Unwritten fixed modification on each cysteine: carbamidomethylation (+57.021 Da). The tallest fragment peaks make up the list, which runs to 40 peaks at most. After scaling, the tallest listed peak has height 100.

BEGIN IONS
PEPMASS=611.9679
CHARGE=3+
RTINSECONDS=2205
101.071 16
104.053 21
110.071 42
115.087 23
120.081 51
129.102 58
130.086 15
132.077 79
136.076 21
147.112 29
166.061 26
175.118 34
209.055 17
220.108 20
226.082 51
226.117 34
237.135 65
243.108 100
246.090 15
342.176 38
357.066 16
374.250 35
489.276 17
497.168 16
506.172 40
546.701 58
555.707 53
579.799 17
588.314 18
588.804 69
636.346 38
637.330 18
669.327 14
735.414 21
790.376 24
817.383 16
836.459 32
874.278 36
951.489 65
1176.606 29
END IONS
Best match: NQVAMNPQN[Deamidated]TVFDAKR (fairly high)
Modified residues: deamidation on N9 | Formula: C77H124N24O26S | Calculated mass: 1832.8839 Da | Precursor error: -1.1 ppm | Intensity explained: 49% | Bonds covered: 10 of 15 | From protein: Heat shock 70 kDa protein 1-like (HSPA1L, P34931) | Residues: 59-74 | Protein's organism: Homo sapiens | Stretches of unproven order: N1-Q2, A4-N6, P7-Q8, A14-K15
Peak labels: 175.118: y1 | 374.250: y3 | 489.276: y4 | 636.346: y5 | 735.414: y6 | 836.459: y7 | 951.489: y8 | 1176.606: y10 | 588.804: y10 2+ | 243.108: b2 | 342.176: b3 | 579.799: y10-H2O 2+ | 226.082: b2-NH3 | 226.117: internal-PQ | 246.090: internal-MN | 101.071: Q immonium | 104.053: M immonium | 120.081: F immonium

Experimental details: The analysed material came from Homo sapiens. Protease: trypsin. The spectra were recorded with HCD fragmentation.